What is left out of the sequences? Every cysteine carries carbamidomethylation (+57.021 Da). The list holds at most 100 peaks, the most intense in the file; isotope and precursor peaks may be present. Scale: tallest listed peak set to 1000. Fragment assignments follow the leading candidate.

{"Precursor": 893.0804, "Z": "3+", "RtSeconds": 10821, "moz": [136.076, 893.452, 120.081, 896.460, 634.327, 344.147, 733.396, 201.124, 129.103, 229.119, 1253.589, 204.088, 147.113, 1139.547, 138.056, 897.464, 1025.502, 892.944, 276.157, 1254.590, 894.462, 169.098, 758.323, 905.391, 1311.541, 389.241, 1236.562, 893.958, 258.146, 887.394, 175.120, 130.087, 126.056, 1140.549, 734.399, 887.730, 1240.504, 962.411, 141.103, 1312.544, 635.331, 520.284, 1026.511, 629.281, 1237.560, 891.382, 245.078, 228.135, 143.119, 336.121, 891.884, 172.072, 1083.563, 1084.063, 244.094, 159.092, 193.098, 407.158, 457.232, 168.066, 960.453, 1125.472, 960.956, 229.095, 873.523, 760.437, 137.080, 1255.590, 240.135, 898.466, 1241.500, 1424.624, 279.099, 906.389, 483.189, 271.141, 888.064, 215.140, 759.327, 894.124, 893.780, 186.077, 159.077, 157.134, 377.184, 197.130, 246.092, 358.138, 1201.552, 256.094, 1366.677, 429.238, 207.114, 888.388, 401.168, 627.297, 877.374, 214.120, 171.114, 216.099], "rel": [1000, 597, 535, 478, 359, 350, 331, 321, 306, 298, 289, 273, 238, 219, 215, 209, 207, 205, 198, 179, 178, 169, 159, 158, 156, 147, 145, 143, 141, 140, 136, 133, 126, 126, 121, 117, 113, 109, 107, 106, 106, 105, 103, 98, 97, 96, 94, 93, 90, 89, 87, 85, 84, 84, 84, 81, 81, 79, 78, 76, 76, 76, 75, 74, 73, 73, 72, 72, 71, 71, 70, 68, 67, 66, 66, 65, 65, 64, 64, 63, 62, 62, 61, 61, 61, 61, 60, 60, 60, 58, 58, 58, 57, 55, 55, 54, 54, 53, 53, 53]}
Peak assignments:
120.08,immonium F
129.10,y1-H2O
130.09,y1-NH3
136.08,immonium Y
137.08,immonium Y M+1
143.12,int. LG-CO
147.11,y1
171.11,int. LG
201.12,a2
214.12,int. VN
216.10,int. NE-CO
228.14,int. LN
229.10,int. NN
229.12,b2
244.09,int. NE
245.08,int. ED
246.09,int. NM
258.15,y2-H2O
276.16,y2
279.10,int. YD
336.12,int. GYD
344.15,b3
358.14,int. NNE
377.18,int. YVN
389.24,y3
401.17,int. DLGD
407.16,int. NEY
429.24,a4
457.23,b4
483.19,int. FGYD
520.28,y4
627.30,y10^2
629.28,b6
634.33,y5
635.33,y5 M+1
733.40,y6
734.40,y6 M+1
758.32,b7
759.33,b7 M+1
887.39,p-NH3^3
887.73,p-NH3^3 M+1
888.06,p-NH3^3 M+2
896.46,y7
897.46,y7 M+1
898.47,y7 M+2
905.39,b8
906.39,b8 M+1
960.45,y16^2
960.96,y16^2 M+1
962.41,b9
1025.50,y8
1026.51,y8 M+1
1125.47,b10
1139.55,y9
1140.55,y9 M+1
1236.56,y10-NH3
1237.56,y10-NH3 M+1
1240.50,b11
1241.50,b11 M+1
1253.59,y10
1254.59,y10 M+1
1255.59,y10 M+2
1311.54,b12
1312.54,b12 M+1
1366.68,y11
1424.62,b13
Match: VEDLGDEFGYDALNNEYVNMIEK
Chance of being right: 99%
Formula: C117H173N27O43S | Bonds covered: 20 of 22 | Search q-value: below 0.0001 | Protein match: Heat shock protein 60 (101741707, A0A8R2AFV9) | Protein positions: 492-514 | Organism: Bombyx mori | Observed mass: 2676.219 Da | Order not shown by the fragments: V1-E2, G5-D6

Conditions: The sample was prepared from Bombyx mori. The study characterises the N-glycome and N-glycoproteome of the silkworm Bombyx mori larvae and pupae, including virus-susceptible and virus-resistant strains, and finds glucuronylated and phosphorylcholine-modified glycans. The deposited run is a HILIC-enriched tryptic glycopeptide sample used to identify which proteins carry these glycans. Sample conditions: extract: HILIC glycopeptide enrichment, trypsin in-solution digest. Digestion: trypsin. Instrument and fragmentation method: Q Exactive HF, HCD.